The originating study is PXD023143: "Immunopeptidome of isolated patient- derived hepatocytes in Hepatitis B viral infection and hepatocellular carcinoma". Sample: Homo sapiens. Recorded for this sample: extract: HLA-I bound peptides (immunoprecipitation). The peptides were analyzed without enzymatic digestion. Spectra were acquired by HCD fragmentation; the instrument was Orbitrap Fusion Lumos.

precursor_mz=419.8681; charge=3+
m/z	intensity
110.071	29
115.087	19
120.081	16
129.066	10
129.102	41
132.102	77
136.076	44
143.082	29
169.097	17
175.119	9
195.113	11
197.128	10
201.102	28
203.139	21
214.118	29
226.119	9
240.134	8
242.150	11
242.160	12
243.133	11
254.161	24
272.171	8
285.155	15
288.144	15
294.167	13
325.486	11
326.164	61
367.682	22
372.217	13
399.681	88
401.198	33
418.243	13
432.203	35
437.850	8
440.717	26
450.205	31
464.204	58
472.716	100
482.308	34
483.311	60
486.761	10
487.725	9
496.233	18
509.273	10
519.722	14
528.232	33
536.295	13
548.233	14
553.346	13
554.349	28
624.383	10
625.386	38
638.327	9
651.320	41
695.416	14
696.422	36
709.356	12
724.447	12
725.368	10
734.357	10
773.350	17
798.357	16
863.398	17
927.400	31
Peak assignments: 132.102 -> y1 +L, 203.139 -> y2 +A, 294.167 -> b2 +HR, 536.295 -> b4 +LE, 651.320 -> b5 +D, 326.164 -> b5++, 798.357 -> b6 +M(ox), 399.681 -> b6++, 927.400 -> b7 +E, 464.204 -> b7++, 528.232 -> b8++ +Q, 734.357 -> b6-CH4SO, 863.398 -> b7-CH4SO, 519.722 -> b8-NH3++, 110.071 -> immonium H
Suggested sequence: HRLEDM(ox)EQAL
How sure: almost certain
Not ruled out: none in contention
Calculated monoisotopic mass: 1256.5819 Da
Share of listed intensity explained: 34%
Source protein: Plasma protease C1 inhibitor (SERPING1, P05155)
Taxon: Homo sapiens
Order not fixed by the main ion series: H1-R2, L3-E4